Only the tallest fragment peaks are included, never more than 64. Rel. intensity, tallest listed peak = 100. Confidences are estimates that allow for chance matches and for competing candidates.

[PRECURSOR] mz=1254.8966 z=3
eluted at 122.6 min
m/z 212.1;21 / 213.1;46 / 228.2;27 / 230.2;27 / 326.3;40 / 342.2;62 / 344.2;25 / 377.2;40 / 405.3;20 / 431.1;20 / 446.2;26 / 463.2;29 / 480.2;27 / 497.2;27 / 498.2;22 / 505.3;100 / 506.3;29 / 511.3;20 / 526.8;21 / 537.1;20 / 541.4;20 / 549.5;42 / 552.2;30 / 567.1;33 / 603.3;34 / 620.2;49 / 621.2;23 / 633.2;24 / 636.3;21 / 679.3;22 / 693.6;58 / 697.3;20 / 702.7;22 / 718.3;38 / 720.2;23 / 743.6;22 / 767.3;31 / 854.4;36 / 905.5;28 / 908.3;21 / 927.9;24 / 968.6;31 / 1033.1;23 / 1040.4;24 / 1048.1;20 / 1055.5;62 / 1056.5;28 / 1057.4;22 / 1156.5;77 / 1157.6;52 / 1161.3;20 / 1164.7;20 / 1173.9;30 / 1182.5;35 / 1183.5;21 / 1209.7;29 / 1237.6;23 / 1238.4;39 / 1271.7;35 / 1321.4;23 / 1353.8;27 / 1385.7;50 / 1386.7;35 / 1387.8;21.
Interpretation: GNNNNSIDDINTQPDEFNDFLNDTSNSFDTTRK - 90%
Modifications: none
Precursor error: +9.7 ppm
Matched intensity: 42%
Cleavages seen: 11 of 32
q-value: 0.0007
Neutral mass: 3761.668 Da
Assignments: y4 at 505.3 | y5 at 620.2 | y6 at 767.3 | y7 at 854.4 | y8 at 968.6 | y9 at 1055.5 | y10 at 1156.5 | y11 at 1271.7 | y11++ at 636.3 | y12 at 1385.7 | y12++ at 693.6 | y20++ at 1182.5 | y23++ at 1353.8 | b5-NH3 at 497.2 | b7-NH3 at 697.3 | b10-NH3 at 1040.4 | y4 isotope at 506.3 | y5 isotope at 621.2 | y9 isotope at 1056.5 | y10 isotope at 1157.6 | y12 isotope at 1386.7

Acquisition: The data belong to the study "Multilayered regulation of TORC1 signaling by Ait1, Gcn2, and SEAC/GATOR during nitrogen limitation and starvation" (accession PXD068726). Sample organism: Saccharomyces cerevisiae. The digestion used trypsin. The mass spectrometer was Orbitrap Fusion Lumos. Fragments were measured at unit resolution, so match them within 0.5 m/z.